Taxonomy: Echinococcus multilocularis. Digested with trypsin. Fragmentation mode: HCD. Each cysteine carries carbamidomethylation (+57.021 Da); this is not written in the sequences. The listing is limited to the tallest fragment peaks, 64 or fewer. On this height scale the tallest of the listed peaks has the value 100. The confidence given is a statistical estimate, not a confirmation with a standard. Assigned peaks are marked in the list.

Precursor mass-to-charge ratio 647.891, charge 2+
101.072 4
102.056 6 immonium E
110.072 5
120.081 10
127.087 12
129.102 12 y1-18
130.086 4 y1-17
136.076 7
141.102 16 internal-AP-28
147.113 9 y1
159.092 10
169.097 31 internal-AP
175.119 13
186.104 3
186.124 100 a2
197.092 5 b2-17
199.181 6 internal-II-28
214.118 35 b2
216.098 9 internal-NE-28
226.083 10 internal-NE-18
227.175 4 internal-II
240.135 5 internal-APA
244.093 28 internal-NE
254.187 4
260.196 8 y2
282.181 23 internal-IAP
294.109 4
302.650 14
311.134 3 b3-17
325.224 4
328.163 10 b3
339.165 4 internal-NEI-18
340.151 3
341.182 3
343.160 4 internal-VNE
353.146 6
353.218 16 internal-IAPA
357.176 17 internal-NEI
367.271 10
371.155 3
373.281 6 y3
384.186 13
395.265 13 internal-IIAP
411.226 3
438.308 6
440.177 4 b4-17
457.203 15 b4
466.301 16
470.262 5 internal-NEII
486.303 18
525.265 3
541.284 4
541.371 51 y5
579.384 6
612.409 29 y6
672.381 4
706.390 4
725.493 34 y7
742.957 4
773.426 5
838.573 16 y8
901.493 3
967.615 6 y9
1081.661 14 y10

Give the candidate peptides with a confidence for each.
NVNEIIAPALIK [99%]

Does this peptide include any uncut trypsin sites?
None.